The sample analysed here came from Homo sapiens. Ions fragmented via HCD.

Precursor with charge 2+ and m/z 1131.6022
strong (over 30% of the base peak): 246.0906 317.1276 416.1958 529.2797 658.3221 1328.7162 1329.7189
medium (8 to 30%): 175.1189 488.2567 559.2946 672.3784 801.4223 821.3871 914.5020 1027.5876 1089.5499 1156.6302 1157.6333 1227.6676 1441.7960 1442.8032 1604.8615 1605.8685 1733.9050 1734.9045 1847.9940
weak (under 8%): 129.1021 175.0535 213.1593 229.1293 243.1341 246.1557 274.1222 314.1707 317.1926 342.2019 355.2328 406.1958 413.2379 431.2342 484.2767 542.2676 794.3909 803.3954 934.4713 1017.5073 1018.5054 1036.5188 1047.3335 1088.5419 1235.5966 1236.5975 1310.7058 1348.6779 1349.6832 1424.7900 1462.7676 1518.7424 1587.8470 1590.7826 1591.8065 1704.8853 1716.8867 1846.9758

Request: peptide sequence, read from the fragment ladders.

The precursor is at m/z 1131.6022, its charge is 2+, and its neutral mass is 2261.190 Da.

Start at 19.018 (water plus a proton) and follow the y series from the C-terminus:
y1 175.1189: +156.1011 = R
y2 246.1557: +71.0368 = A
y3 317.1926: +71.0369 = A
y4 431.2342: +114.0416 = N
y5 488.2567: +57.0225 = G
y6 559.2946: +71.0379 = A
y7 672.3784: +113.0838 = L/I
y8 801.4223: +129.0439 = E
y9 914.5020: +113.0797 = L/I
y10 1027.5876: +113.0856 = L/I
y11 1156.6302: +129.0426 = E
y12 1227.6676: +71.0374 = A
y13 1328.7162: +101.0486 = T
y14 1441.7960: +113.0798 = L/I
y15 1604.8615: +163.0655 = Y
y16 1733.9050: +129.0435 = E
y17 1846.9758: +113.0708 = L/I
Beyond the last y ion, up to the whole peptide (MH+): 415.22 = an unresolved gap

b ladder, read from the N-terminal end, beginning with a proton (1.007):
b(n) 175.0535: +174.0462 = a mass that would fit S + S
b(n) 246.0906: +71.0371 = A
b(n) 317.1276: +71.0370 = A
b(n) 416.1958: +99.0682 = V
b(n) 529.2797: +113.0839 = L/I
b(n) 658.3221: +129.0424 = E
b(n) 821.3871: +163.0650 = Y
b(n) 934.4713: +113.0842 = L/I
b(n) 1235.5966: +301.1253 = a gap that may be D + W (this step gives no order)
b(n) 1348.6779: +113.0813 = L/I

The steps fix [174.0462 Da]AAVLEYLTAELLELAGNAAR, where a mass stands for residues that they leave open. Any L could be I.

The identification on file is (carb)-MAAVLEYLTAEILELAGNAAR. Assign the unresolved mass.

174.0462 = (carb)-M (calculated 174.046)
Calculated mass 2261.173 Da; observed 2261.190 Da.

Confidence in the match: very high, 99%
Annotated peaks: 175.1189 -> y1 +R | 246.1557 -> y2 +A | 317.1926 -> y3 +A | 431.2342 -> y4 +N | 488.2567 -> y5 +G | 559.2946 -> y6 +A | 672.3784 -> y7 +L | 801.4223 -> y8 +E | 914.5020 -> y9 +L | 1027.5876 -> y10 +I | 1156.6302 -> y11 +E | 1227.6676 -> y12 +A | 1328.7162 -> y13 +T | 1441.7960 -> y14 +L | 1604.8615 -> y15 +Y | 1733.9050 -> y16 +E | 1846.9758 -> y17 +L | 175.0535 -> b1 +(carb)-M | 246.0906 -> b2 +A | 317.1276 -> b3 +A | 416.1958 -> b4 +V | 529.2797 -> b5 +L | 658.3221 -> b6 +E | 821.3871 -> b7 +Y | 934.4713 -> b8 +L | 1235.5966 -> b11 +TAE | 1348.6779 -> b12 +I | 229.1293 -> y2-NH3 | 542.2676 -> y6-NH3 | 1310.7058 -> y13-H2O | 1587.8470 -> y15-NH3 | 1716.8867 -> y16-NH3 | 1017.5073 -> b9-H2O | 1088.5419 -> b10-H2O | 213.1593 -> int. VL | 243.1341 -> int. LE | 314.1707 -> int. AEI | 342.2019 -> int. VLE | 355.2328 -> int. AAVL | 406.1958 -> int. LEY | 413.2379 -> int. AVLE | 1018.5054 -> b9-H2O iso1 | 1089.5499 -> b10-H2O iso1 | 1157.6333 -> y11 iso1 | 1236.5975 -> b11 iso1 | 1329.7189 -> y13 iso1 | 1349.6832 -> b12 iso1 | 1442.8032 -> y14 iso1